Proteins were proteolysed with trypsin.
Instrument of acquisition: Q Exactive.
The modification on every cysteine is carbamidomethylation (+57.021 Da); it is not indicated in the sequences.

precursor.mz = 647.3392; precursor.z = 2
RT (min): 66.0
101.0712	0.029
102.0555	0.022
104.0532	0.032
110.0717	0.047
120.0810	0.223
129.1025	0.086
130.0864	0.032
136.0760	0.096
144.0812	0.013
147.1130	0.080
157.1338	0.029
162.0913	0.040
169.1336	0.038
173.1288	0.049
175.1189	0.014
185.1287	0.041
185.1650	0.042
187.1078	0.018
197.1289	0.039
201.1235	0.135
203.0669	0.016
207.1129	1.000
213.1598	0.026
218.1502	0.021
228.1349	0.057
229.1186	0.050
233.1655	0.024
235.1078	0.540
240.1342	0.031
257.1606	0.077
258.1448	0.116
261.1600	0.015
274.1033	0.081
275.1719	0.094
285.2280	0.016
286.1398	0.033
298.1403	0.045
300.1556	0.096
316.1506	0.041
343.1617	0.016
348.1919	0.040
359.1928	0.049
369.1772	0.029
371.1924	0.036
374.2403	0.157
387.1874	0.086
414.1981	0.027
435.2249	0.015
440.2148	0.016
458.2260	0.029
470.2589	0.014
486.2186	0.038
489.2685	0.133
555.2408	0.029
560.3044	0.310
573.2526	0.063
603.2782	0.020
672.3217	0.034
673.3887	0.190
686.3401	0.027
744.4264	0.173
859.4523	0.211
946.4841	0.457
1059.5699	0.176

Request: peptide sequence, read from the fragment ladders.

Converting the precursor at m/z 647.3392 (2+) to neutral mass gives 1292.664 Da.

y series, read from the C-terminus, starting from water plus a proton (19.018):
y1 147.1130: +128.0952 = K
y2 275.1719: +128.0589 = Q
y3 374.2403: +99.0684 = V
y4 489.2685: +115.0282 = D
y5 560.3044: +71.0359 = A
y6 673.3887: +113.0843 = L/I
y7 744.4264: +71.0377 = A
y8 859.4523: +115.0259 = D
y9 946.4841: +87.0318 = S
y10 1059.5699: +113.0858 = L/I
What is left from the last y ion to MH+: 234.10 = a gap that may be A + Y, or F + S, or H + P (this step gives no order)

With a proton (1.007) as the starting point, the b ladder from the N-terminus reads:
b2 235.1078: +234.1005 = a gap that may be A + Y, or F + S, or H + P (this step gives no order)
b3 348.1919: +113.0841 = L/I
b4 435.2249: +87.0330 = S

Result: (234.1005 Da)LSDALADVQK, incomplete where a mass is shown. Mass does not tell L from I, so L stands for either.

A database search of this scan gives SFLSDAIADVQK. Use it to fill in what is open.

234.1005 Da is SF, whose residues add up to 234.100.
Its calculated mass is 1292.661 Da, and the precursor gives 1292.664.

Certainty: high, 99%
Ion assignments: y1 at 147.1130; y2 at 275.1719; y3 at 374.2403; y4 at 489.2685; y5 at 560.3044; y6 at 673.3887; y7 at 744.4264; y8 at 859.4523; y9 at 946.4841; y10 at 1059.5699; b2 at 235.1078; b3 at 348.1919; b4 at 435.2249; y1-H2O at 129.1025; y1-NH3 at 130.0864; y2-H2O at 257.1606; y2-NH3 at 258.1448; b6-H2O at 603.2782; a2 at 207.1129; AI-CO internal at 157.1338; LS-CO internal at 173.1288; AI internal at 185.1287; LS internal at 201.1235; SD internal at 203.0669; VQ internal at 228.1349; FL-CO internal at 233.1655; FL internal at 261.1600; SDA internal at 274.1033; ADV internal at 286.1398; LSD-H2O internal at 298.1403; DAI internal at 300.1556; LSD internal at 316.1506; DVQ internal at 343.1617; DAIA internal at 371.1924; LSDA internal at 387.1874; ADVQ internal at 414.1981; imm Q at 101.0712; imm F at 120.0810